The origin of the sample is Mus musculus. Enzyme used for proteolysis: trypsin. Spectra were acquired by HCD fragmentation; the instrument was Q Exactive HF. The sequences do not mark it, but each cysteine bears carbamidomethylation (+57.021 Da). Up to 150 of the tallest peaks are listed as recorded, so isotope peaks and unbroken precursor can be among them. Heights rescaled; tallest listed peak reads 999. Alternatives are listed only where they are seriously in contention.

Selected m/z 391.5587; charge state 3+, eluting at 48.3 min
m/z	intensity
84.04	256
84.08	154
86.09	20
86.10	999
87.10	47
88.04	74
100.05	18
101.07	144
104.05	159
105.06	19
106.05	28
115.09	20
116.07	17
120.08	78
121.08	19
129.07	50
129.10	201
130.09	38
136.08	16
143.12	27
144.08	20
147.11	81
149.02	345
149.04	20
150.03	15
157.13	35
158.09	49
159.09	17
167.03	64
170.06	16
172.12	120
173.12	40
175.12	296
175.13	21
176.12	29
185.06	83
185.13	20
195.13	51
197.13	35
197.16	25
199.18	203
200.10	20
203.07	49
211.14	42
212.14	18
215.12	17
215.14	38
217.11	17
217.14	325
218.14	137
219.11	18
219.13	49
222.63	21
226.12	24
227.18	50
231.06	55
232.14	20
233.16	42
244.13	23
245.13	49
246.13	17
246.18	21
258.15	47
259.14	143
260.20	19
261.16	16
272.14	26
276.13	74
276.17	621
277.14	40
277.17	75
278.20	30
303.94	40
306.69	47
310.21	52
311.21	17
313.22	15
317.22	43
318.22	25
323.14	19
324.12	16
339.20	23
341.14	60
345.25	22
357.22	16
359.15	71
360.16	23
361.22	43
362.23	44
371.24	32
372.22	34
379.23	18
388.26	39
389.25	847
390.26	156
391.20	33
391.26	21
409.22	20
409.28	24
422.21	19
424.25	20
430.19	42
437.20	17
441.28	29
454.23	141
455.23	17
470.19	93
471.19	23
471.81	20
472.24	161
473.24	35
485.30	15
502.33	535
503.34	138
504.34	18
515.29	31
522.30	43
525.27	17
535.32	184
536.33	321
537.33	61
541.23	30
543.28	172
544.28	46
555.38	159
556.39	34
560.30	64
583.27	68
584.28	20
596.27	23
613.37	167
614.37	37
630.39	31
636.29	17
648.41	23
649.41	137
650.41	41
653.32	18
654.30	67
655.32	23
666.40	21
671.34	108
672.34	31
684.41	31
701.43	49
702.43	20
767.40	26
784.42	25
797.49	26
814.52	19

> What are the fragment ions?
84.04: imm(Q-NH3), 84.08: imm(K-NH3), 86.10: imm(L/I), 87.10: imm(L/I) iso1, 88.04: a1, 101.07: imm(Q), 157.13: int LA-CO, 158.09: y1-NH3, 175.12: y1, 176.12: y1 iso1, 185.13: int LA, 195.13: y3 2+, 197.13: int IT-H2O, 199.18: int LI-CO, 200.10: int AQ, 203.07: a2, 215.14: int IT, 227.18: int LI, 231.06: b2, 244.13: int DK, 259.14: y2-NH3, 272.14: b5 2+, 276.17: y2, 277.17: y2 iso1, 306.69: y5-H2O 2+, 313.22: int KLA, 341.14: b3-H2O, 359.15: b3, 360.16: b3 iso1, 371.24: y3-H2O, 372.22: y3-NH3, 389.25: y3, 390.26: y3 iso1, 391.26: y3 iso2, 441.28: int KLAQ, 454.23: b4-H2O, 455.23: b4-H2O iso1, 471.81: y8 2+, 472.24: b4, 473.24: b4 iso1, 485.30: y4-NH3, 502.33: y4, 503.34: y4 iso1, 504.34: y4 iso2, 515.29: a5, 525.27: b5-H2O, 543.28: b5, 544.28: b5 iso1, 613.37: y5-NH3, 614.37: y5-NH3 iso1, 630.39: y5, 653.32: b6-H2O, 654.30: b6-NH3, 671.34: b6, 672.34: b6 iso1, 684.41: y6-NH3, 701.43: y6, 702.43: y6 iso1, 767.40: b7-NH3, 784.42: b7, 797.49: y7-NH3, 814.52: y7

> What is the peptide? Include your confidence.
- DDKLAQLITR | 0.99
Probably mixed in: MIFAGIK (2+, m/z 390.23): 147.11: y1, 245.13: b2, 260.20: y2, 317.22: y3, 388.26: y4, 535.32: y5, 648.41: y6